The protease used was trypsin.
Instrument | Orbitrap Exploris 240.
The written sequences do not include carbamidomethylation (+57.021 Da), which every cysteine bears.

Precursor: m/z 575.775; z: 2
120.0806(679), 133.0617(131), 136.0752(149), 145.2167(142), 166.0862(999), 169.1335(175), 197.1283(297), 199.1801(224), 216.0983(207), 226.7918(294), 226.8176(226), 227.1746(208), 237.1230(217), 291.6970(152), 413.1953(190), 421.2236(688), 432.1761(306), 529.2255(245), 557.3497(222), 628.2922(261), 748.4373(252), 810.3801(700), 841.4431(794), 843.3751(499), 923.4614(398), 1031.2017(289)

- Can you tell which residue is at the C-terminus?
  It is phenylalanine (F).

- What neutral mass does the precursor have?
  Result 1149.535 Da; calc: (m/z − 1.00728) × 2.

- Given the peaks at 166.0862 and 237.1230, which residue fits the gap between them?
  The gap comes to 71.0368. The residue that fits is alanine (A), residue mass 71.0371.

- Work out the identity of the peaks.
  166.0862 y1 +F | 237.1230 y2 +A | 432.1761 b4 | 529.2255 b5 +P | 628.2922 b6 +V | 120.0806 Imm-F

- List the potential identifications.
  - TSQDPVSQAAF (prob. 99%)

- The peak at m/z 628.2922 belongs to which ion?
  The ion at m/z 628.2922 is b6, corresponding to the first 6 residues (TSQDPV), charge 1+.

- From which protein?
  Periplasmic chaperone PpiD (G1W59_19000, A0A718VLR6, Salmonella typhimurium), residues 535 to 545 (other genes whose proteins hold it: 10).

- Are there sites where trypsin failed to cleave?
  No.